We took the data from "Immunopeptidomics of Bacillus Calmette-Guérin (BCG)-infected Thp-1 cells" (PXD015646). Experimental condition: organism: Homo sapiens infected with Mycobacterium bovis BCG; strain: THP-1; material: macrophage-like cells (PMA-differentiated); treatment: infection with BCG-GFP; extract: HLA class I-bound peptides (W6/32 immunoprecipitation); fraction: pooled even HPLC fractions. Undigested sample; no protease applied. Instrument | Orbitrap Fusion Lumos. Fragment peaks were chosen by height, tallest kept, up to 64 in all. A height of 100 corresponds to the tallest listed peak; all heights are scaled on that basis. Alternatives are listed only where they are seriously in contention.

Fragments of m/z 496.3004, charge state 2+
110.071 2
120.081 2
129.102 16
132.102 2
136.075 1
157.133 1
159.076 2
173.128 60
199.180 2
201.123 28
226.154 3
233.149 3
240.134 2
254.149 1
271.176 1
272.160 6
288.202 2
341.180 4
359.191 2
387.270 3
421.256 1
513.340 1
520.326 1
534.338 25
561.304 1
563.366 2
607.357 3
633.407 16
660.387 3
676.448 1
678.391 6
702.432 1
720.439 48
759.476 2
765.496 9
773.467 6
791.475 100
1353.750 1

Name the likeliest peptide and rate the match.
* SLASVFVRL: 99%

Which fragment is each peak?
132.102 [y1+], 288.202 [y2+], 387.270 [y3+], 534.338 [y4+], 633.407 [y5+], 720.439 [y6+], 791.475 [y7+], 201.123 [b2+], 272.160 [b3+], 359.191 [b4+], 271.176 [y2-NH3+], 702.432 [y6-H2O+], 773.467 [y7-H2O+], 254.149 [b3-H2O+], 341.180 [b4-H2O+], 173.128 [a2+], 159.076 [int(AS)], 120.081 [immonium F]

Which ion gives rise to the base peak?
The m/z 791.475 peak is y7+, meaning the last 7 residues (ASVFVRL), charge 1+.

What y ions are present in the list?
y1, y2, y3, y4, y5, y6 and y7.

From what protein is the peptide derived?
Histone deacetylase 4 (HDAC4, P56524, Homo sapiens), residues 741 to 749.